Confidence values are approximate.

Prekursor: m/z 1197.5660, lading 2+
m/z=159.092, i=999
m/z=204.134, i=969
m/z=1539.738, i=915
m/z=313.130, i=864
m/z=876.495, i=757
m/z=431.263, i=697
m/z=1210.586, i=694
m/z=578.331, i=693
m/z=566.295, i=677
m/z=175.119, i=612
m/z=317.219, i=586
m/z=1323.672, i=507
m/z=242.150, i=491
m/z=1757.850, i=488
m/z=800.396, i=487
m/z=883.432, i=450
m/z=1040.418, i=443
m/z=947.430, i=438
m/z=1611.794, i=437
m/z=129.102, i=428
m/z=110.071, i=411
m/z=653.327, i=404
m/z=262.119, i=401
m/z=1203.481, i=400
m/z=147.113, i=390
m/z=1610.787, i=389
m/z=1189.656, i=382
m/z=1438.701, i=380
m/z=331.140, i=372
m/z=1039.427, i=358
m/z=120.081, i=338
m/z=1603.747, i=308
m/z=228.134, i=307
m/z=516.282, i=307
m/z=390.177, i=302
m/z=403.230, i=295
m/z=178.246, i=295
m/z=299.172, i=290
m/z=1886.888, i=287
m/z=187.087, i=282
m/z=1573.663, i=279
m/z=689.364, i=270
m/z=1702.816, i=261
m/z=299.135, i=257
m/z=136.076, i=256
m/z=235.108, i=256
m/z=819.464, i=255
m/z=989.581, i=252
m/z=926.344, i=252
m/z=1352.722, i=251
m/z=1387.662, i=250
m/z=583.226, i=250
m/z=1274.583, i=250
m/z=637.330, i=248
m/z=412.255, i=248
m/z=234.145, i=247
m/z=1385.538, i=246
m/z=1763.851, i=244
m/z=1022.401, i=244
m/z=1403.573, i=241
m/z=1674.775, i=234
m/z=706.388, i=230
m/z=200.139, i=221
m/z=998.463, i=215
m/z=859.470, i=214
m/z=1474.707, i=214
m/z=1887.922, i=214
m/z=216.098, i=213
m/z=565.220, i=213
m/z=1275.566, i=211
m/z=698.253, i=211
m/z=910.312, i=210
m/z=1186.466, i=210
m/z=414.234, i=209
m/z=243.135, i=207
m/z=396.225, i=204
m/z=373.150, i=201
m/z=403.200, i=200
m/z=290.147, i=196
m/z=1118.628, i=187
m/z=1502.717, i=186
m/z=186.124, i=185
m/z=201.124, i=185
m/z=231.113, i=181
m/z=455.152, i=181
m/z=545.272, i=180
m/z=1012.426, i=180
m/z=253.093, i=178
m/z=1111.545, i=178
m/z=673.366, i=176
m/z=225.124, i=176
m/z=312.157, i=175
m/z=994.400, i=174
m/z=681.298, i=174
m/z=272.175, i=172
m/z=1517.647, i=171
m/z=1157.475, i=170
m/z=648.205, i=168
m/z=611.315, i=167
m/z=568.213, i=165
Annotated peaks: 120.081 imm(F) | 136.076 imm(Y) | 159.092 imm(W) | 175.119 y1 | 290.147 y2 | 313.130 b3-H2O | 331.140 b3 | 403.230 y3 | 566.295 y4 | 637.330 y5 | 800.396 y6 | 883.432 y7-CH4SO | 947.430 y7 | 1210.586 y10-CH4SO | 1274.583 y10 | 1323.672 y11-CH4SO | 1387.662 y11 | 1438.701 y12-CH4SO | 1539.738 y13-CH4SO | 1603.747 y13 | 1610.787 y14-CH4SO | 1611.794 y14-CH4SO iso1 | 1674.775 y14 | 1757.850 y15-CH4SO | 1886.888 y16-CH4SO
Assignment: GSWIEFATDINNVM(ox)YAYIDR (prob. 90%)
Elemental formula: C108H156N26O34S; Precursor error: +7.4 ppm; Share of listed intensity explained: 35%; Bonds covered: 12 of 19; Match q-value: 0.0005; Taxon: Prevotella intermedia; Residues the ladder does not order: G1-W3, I4-F6, T8-D9, N11-V13
Probable second peptide in the scan: GWDSHDNNLYAELGLQFNLGK (2+, m/z 1196.07): 147.113 y1 | 204.134 y2 | 317.219 y3 | 431.263 y4 | 578.331 y5 | 583.226 b5 | 698.253 b6 | 706.388 y6 | 876.495 y8 | 926.344 b8 | 989.581 y9 | 1039.427 b9 | 1118.628 y10 | 1189.656 y11 | 1352.722 y12

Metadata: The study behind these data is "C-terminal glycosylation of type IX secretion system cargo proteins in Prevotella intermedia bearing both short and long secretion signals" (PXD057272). This one is from Prevotella intermedia ATCC 25611 = DSM 20706. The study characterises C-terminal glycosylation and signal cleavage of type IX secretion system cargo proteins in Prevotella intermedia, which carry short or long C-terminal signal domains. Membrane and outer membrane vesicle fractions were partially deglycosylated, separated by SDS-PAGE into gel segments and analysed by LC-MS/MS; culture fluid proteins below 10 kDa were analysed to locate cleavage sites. Conditions of this sample: strain: ATCC 25611; medium: brain-heart infusion and tryptic soy broth with hemin, vitamin K and cysteine; time: 24 h growth. The peptides come from proteins digested with trypsin. The experiment used Orbitrap Fusion Lumos as its mass spectrometer.